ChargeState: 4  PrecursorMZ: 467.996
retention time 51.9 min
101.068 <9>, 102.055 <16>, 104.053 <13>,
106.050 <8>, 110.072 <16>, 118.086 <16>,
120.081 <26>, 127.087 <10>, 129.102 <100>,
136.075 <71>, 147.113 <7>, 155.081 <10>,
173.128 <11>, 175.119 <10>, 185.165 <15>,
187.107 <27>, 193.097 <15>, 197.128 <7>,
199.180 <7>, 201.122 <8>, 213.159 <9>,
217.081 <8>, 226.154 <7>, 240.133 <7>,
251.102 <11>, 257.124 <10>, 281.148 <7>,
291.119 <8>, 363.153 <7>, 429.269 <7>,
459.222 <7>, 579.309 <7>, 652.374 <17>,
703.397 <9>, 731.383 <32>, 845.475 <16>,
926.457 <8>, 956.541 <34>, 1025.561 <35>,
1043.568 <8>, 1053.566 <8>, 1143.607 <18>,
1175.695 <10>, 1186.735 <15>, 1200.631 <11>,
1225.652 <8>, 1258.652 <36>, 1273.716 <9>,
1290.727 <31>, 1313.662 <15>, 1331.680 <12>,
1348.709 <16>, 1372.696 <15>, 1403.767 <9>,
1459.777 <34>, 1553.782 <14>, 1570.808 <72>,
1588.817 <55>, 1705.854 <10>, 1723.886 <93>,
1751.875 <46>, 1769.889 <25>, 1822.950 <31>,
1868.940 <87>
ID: RAPRSYPKSNSSKEYV
Estimated confidence: 99%
Formula: C81H129N25O26; Calculated mass: 1867.9541 Da; Intensity explained: 42%; From protein: Claudin-7 (Cldn7, Q9Z261); Location: 196-211; Taxon: Mus musculus
Interpreted peaks:
102.055: E immonium
118.086: y1
136.075: Y immonium
281.148: y2
579.309: b10^2
703.397: a6
731.383: b6
956.541: b8
1025.561: b9-H2O
1043.568: b9
1313.662: b12-H2O
1331.680: b12
1459.777: b13
1570.808: b14-H2O
1588.817: b14
1723.886: a15
1751.875: b15

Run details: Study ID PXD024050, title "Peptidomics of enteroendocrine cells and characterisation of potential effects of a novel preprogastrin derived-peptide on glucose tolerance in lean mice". Biological source: Mus musculus. Proteolytic digestion was not part of the sample preparation. Measured on Q Exactive.